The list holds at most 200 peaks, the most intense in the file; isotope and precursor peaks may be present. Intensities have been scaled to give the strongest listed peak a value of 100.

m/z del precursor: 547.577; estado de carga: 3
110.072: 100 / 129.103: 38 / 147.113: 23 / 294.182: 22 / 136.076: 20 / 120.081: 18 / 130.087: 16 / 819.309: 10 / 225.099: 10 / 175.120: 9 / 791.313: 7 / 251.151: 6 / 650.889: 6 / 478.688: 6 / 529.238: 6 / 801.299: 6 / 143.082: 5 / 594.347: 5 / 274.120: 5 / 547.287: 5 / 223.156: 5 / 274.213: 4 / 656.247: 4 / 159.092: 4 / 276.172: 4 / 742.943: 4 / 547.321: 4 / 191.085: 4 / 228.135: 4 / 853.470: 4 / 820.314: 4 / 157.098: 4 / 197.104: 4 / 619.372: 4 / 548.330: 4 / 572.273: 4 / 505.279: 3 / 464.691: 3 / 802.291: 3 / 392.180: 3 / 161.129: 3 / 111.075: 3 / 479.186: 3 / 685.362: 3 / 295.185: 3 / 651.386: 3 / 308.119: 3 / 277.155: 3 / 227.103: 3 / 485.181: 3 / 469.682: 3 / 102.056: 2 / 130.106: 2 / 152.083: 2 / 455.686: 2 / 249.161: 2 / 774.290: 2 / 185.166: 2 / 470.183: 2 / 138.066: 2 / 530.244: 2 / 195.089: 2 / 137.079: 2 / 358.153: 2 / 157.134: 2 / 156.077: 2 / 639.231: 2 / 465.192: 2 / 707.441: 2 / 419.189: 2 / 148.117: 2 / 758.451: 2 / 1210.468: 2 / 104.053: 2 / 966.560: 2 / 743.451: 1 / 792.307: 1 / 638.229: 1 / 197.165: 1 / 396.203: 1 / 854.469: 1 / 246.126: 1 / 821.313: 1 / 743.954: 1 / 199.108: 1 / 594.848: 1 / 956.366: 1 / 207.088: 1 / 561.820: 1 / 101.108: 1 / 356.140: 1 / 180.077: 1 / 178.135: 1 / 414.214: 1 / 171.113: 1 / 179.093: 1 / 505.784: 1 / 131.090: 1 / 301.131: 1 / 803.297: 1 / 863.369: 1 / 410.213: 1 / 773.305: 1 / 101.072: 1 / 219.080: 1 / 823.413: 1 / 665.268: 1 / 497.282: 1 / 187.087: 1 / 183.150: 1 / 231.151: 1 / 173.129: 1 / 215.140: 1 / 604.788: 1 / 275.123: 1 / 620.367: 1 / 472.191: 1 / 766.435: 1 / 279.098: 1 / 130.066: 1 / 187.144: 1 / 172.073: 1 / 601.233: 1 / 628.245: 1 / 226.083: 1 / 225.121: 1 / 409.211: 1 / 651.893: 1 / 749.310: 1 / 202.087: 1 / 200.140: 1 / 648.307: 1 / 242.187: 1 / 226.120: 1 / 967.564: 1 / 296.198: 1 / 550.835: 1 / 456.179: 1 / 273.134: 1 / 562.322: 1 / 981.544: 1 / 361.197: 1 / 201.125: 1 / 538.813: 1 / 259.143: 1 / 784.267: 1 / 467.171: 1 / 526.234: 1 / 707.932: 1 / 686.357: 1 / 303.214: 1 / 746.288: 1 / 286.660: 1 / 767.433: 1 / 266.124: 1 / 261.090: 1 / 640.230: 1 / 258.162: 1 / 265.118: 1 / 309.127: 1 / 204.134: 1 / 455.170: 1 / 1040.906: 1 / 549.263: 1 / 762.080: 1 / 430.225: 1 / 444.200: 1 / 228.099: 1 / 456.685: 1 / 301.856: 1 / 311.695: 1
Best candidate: HSMENGYHLYDFK (prob. 0.99)
Mods: none | Intensity explained: 68% | Bonds covered: 10 of 12 | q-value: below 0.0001 | From protein: Eukaryotic translation initiation factor 3 subunit B (prt-1, Q7S464)
Peak assignments:
101.108  Imm-K
102.056  Imm-E
104.053  Imm-M
110.072  Imm-H
111.075  Imm-H iso1
120.081  Imm-F
129.103  y1-18
130.087  y1-17
130.106  y1-18 iso1
131.090  y1-17 iso1
136.076  Imm-Y
137.079  Imm-Y iso1
147.113  y1
148.117  y1 iso1
172.073  internal NG
191.085  internal SM-28
197.104  a2
207.088  b2-18
219.080  internal SM
223.156  internal HL-28
225.099  b2
251.151  internal HL
261.090  internal ME
273.134  internal YH-28
276.172  y2-18
277.155  y2-17
279.098  internal YD
294.182  y2
295.185  y2 iso1
301.131  internal YH
356.140  b3
358.153  internal GYH
392.180  y3-17
409.211  y3
414.214  internal YHL
467.171  b4-18
469.682  b8-18(2+)
470.183  b8-18(2+) iso1
472.191  internal NGYH
478.688  b8(2+)
479.186  b8(2+) iso1
485.181  b4
529.238  internal HLYD
530.244  internal HLYD iso1
572.273  y4
656.247  b6
665.268  b11-18(2+)
685.362  y5
791.313  a7
801.299  b7-18
802.291  b7-17
803.297  b7-17 iso1
819.309  b7
820.314  b7 iso1
821.313  b7 iso2
956.366  b8

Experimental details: The sample material stems from Neurospora crassa. The proteins were cleaved with trypsin. These spectra were measured on Q Exactive.